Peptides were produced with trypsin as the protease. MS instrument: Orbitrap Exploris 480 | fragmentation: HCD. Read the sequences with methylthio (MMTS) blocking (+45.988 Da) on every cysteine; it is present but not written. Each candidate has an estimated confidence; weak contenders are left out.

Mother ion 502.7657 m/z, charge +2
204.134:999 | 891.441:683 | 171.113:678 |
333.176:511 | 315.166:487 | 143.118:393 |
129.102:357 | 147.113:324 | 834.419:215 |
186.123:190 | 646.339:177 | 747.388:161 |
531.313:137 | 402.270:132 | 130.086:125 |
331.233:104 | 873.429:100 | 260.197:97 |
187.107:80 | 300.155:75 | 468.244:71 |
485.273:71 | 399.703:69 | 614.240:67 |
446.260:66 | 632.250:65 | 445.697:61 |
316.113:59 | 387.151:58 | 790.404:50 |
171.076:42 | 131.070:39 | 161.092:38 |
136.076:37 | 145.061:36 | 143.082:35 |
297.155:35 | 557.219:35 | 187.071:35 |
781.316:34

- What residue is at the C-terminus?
  K = lysine.

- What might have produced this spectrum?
  1. LGSTDEAALK | almost certain, 99%

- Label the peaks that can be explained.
  129.102 [y1-H2O], 130.086 [y1-NH3], 143.082 [int(AA)], 143.118 [a2], 145.061 [int(GS)], 147.113 [y1], 171.113 [b2], 260.197 [y2], 316.113 [int(DEA)], 331.233 [y3], 387.151 [int(DEAA)], 402.270 [y4], 531.313 [y5], 646.339 [y6], 747.388 [y7], 834.419 [y8], 873.429 [y9-H2O], 891.441 [y9]

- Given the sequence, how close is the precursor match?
  From the calculated m/z, 502.7666, an error of -1.7 ppm follows.

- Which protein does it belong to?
  non-specific serine/threonine protein kinase (AXG93_2587s1440, A0A176WQP5), residues 743 to 752 (other genes whose proteins hold it: 1).